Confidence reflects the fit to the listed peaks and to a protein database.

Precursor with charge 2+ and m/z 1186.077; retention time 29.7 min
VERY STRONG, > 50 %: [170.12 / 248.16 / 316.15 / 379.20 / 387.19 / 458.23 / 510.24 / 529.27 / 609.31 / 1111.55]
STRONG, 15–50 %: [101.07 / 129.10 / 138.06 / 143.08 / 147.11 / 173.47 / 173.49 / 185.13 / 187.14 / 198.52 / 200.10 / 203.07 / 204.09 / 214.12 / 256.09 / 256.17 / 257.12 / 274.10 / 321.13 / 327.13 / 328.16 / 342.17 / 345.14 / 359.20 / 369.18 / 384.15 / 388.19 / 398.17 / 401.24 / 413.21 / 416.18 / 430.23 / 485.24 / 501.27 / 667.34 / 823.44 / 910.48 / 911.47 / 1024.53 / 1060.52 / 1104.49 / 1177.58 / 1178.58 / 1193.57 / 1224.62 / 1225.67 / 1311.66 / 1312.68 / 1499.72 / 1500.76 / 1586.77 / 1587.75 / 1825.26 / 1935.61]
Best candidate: SDIAAAQQSGMSLSNSK(hib)VMMTK [good, 90%]
Chemical formula: C96H167N27O36S3
Calculated mass: 2370.1229 Da
Matched intensity: 64%
Backbone bonds with an ion: 18 of 21
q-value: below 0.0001
Protein: Septin 8 (Septin8, B1AQZ0)
Location: 431-452
Organism: Mus musculus
Order taken from the database: S1-D2, G10-M11
Ions assigned: 101.07 Q immonium; 129.10 y(1)-H2O; 143.08 int. AA; 147.11 y(1); 185.13 int. IA; 200.10 int. AQ; 203.07 b(2); 214.12 int. AAA; 248.16 y(2); 256.17 int. IAA; 257.12 int. QQ; 316.15 b(3); 359.20 a(4); 369.18 b(4)-H2O; 379.20 y(3); 387.19 b(4); 401.24 int. SK(hib)V; 430.23 a(5); 458.23 b(5); 501.27 a(6); 510.24 y(4); 529.27 b(6); 609.31 y(5); 823.44 y(6); 910.48 y(7); 1024.53 y(8); 1104.49 b(21)-NH3^2; 1111.55 y(9); 1177.58 precursor-NH3^2; 1224.62 y(10); 1311.66 y(11); 1499.72 y(13); 1586.77 y(14)

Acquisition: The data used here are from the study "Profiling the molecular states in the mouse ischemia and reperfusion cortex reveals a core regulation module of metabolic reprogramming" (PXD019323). Taxonomy: Mus musculus. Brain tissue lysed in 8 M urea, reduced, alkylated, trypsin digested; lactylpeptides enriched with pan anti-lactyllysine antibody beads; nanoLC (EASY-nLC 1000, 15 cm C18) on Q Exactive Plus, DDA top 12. Digestion of the proteins employed trypsin. MS2 spectra: HCD, acquired on Q Exactive Plus.